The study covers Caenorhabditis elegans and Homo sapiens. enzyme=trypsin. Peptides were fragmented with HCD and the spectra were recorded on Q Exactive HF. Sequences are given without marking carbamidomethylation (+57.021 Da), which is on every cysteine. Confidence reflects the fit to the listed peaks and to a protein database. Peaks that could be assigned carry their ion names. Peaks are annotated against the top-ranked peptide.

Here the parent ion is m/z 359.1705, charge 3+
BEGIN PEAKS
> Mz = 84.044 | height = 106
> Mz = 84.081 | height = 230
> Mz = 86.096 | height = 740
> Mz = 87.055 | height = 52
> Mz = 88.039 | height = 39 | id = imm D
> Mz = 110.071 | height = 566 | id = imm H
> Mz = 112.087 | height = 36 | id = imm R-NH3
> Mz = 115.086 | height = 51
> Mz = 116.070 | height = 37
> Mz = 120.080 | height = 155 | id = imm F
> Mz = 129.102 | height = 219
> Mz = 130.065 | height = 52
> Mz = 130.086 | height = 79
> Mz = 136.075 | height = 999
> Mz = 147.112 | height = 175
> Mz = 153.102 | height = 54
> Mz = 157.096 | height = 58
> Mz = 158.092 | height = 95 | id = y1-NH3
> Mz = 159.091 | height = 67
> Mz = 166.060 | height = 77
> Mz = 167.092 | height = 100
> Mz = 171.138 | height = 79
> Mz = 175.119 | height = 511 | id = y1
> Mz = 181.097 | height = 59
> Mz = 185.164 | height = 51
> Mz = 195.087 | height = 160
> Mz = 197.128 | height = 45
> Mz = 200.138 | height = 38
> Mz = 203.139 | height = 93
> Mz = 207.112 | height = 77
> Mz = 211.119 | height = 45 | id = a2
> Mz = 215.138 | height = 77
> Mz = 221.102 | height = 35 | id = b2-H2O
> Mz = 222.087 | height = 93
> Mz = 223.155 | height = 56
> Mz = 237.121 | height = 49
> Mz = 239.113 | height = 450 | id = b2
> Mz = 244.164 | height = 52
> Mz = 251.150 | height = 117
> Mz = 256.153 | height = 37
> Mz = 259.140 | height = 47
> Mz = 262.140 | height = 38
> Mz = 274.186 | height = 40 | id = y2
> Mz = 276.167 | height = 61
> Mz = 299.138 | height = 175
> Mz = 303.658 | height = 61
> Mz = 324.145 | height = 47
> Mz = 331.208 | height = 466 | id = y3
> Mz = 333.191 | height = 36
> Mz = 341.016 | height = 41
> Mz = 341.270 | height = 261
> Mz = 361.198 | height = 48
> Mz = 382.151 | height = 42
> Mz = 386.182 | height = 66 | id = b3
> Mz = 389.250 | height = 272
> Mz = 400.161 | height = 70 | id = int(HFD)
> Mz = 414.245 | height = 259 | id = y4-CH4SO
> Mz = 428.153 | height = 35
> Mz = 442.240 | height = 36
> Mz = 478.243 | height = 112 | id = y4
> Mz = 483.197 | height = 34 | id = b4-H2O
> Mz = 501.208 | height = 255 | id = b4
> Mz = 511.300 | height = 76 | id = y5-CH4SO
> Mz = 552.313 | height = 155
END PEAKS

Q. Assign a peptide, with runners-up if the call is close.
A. THFDPM[Oxidation]GVR (99%)

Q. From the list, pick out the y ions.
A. y1, y2, y3 and y4.

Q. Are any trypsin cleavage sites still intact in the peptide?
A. None.